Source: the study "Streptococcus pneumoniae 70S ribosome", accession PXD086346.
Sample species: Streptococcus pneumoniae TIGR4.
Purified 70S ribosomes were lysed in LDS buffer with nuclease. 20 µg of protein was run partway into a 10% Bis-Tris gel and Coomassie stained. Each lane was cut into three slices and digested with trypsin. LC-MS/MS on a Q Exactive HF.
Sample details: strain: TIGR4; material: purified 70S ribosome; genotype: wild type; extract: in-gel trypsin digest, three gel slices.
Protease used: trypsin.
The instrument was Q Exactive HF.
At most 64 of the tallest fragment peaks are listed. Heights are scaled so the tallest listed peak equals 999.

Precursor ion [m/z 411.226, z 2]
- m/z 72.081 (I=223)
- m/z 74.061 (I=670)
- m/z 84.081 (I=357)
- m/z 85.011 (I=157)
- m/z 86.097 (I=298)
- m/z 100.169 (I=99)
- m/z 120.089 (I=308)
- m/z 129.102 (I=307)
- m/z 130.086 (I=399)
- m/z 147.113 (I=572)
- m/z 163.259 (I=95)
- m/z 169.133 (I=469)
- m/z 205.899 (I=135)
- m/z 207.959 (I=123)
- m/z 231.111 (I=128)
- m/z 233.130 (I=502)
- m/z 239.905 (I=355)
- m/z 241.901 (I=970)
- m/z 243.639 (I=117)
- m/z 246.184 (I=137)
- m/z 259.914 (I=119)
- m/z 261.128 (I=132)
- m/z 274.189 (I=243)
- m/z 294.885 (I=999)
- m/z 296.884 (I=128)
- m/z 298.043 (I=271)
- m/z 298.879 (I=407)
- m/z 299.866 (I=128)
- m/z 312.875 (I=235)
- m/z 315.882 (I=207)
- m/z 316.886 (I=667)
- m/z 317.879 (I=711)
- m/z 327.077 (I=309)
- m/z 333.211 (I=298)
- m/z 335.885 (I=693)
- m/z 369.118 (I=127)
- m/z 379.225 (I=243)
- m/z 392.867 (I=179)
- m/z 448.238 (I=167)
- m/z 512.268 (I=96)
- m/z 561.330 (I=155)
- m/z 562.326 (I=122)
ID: M(ox)LIDSVK, probability 0.99
PTMs: oxidation on M1
Elemental formula: C35H64N8O12S
Calculated mass: 820.4364 Da
Intensity explained: 29%
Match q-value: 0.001
Protein match: Oligopeptide transport system permease protein AmiC (amiC, P0A4M7)
Location: 448-454
Protein's organism: Streptococcus pneumoniae
Observed mass: 820.437 Da
Fragment matches: imm V = 72.081 | imm K-NH3 = 84.081 | imm L/I = 86.097 | y1-H2O = 129.102 | y1-NH3 = 130.086 | y1 = 147.113 | a2 = 233.130 | y2 = 246.184 | b2 = 261.128 | y3 = 333.211 | p-CH4SO^2 = 379.225 | y4 = 448.238 | y5 = 561.330